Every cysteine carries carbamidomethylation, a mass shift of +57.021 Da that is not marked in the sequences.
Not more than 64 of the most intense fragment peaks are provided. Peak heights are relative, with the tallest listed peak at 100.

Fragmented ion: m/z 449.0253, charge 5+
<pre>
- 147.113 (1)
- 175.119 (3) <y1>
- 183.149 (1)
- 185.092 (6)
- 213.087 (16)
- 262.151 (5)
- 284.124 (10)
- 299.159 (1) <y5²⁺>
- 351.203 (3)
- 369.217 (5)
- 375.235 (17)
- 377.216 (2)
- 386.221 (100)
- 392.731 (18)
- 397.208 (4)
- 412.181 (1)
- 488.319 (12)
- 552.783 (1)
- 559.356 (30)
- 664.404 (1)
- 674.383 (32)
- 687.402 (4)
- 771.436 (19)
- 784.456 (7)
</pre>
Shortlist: {"CRDAGTELTGHLVPHHDGLR": "weak", "ELEEKCRTQSEQFSLLSR selected as M+1": "very weak"}
More than one peptide fits the precursor and some of the fragments.
Neutral mass: 2240.090 Da

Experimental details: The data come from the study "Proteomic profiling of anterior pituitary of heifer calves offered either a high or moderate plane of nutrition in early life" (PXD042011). Origin (species): Bos taurus. The sample: material: anterior pituitary; time: 21 weeks of age. The digest was prepared with trypsin. Measured on Q Exactive HF (HCD).